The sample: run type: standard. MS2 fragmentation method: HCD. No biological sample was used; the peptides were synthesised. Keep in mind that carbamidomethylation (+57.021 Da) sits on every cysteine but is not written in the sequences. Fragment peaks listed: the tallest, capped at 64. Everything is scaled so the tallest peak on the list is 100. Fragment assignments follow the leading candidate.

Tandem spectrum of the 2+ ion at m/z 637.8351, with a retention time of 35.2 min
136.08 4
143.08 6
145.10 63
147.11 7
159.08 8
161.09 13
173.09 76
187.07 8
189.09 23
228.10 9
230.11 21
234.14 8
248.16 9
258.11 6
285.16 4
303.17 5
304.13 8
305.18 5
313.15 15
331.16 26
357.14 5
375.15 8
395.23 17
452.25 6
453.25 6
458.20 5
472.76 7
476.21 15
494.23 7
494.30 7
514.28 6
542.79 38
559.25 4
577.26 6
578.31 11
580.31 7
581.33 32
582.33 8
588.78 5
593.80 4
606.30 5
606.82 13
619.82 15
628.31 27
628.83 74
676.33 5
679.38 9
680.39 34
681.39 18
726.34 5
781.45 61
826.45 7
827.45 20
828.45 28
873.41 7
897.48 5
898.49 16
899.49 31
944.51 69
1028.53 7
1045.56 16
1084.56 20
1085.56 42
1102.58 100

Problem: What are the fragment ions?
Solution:
- y10, 1102.58
- b2, 173.09
- precursor-H2O++, 628.83
- y8, 944.51
- a2, 145.10
- y7, 781.45
- y10-NH3, 1085.56
- y10-H2O++, 542.79
- y6, 680.39
- y5, 581.33
- b4, 331.16
- b3, 230.11
- y10-H2O, 1084.56
- y3, 395.23
- y9, 1045.56
- b4-H2O, 313.15
- b5-H2O, 476.21
- y11-H2O++, 578.31
- y2, 248.16
- internal-GT, 159.08
- y4, 494.30
- y8++, 472.76
- b5, 494.23
- y9-NH3, 1028.53
- y1, 147.11
- b6-H2O, 577.26
- y9-H2O++, 514.28
- a4, 303.17
- b7-H2O, 676.33
- immonium Y, 136.08

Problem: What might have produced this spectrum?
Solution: TAGTYTVSVFTK
Confidence: confident
Probable second peptide in the scan: STGEAFVQFASK, charge 2, m/z 636.32; its peaks: b2 189.09, y2 234.14, y3 305.18, b4 375.15, y4 452.25, y5 580.31, y6 679.38, y7 826.45, y8 897.48